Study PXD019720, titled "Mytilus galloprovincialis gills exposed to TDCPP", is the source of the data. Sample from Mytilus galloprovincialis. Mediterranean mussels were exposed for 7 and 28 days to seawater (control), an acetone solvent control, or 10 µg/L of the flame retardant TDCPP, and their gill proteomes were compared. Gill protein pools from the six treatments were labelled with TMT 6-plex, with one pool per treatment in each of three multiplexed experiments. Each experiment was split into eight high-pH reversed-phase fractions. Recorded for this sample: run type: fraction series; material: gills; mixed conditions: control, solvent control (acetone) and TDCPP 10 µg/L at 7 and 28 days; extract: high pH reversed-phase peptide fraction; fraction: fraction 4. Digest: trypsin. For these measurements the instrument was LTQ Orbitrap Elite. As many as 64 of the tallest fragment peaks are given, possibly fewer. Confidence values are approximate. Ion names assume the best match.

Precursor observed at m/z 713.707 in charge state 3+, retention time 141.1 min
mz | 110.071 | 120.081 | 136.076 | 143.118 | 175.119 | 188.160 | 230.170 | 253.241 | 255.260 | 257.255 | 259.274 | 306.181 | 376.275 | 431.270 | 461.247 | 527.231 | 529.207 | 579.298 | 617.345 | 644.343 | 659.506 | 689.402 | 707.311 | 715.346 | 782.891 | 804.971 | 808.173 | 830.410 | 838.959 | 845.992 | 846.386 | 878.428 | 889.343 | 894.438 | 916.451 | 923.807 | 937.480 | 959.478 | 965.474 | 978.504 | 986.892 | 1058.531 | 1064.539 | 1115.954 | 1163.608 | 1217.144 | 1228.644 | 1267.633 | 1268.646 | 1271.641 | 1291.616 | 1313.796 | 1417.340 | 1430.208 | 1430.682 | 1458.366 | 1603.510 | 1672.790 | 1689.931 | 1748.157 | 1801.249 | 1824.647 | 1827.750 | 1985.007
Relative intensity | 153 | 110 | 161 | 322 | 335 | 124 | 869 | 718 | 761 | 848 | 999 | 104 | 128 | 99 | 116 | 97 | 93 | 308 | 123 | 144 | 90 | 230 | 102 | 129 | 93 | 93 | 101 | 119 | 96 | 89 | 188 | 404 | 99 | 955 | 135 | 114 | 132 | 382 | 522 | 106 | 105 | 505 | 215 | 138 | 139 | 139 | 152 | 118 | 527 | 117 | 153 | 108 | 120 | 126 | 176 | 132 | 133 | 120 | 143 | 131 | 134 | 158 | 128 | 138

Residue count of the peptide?
Its length is 17 residues.

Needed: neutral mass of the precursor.
2138.099 Da, calculated as (m/z − 1.00728) × 3.

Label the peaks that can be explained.
136.08 [Y immonium], 175.12 [y1], 230.17 [whole tag], 461.25 [y4], 579.30 [b3], 617.35 [y5], 715.35 [y6-NH3], 846.39 [y7-NH3], 894.44 [b6], 937.48 [a7], 959.48 [y8-NH3], 965.47 [b7], 1058.53 [y9-NH3], 1064.54 [b8], 1163.61 [b9], 1228.64 [y11-NH3], 1430.68 [y13-NH3]

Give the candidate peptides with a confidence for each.
[TMT6plex]-YGELSDAVVIMDRQTGR (0.99)

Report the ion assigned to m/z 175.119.
Ion: y1. m/z: 175.119. Corresponds to the last residue (R), charge 1+.

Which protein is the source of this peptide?
RNA-binding protein Musashi (MGAL_10B036119, A0A8B6D2Y9), residues 31 to 47.

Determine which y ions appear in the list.
y1, y4 and y5.

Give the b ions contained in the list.
b3, b6, b7, b8 and b9.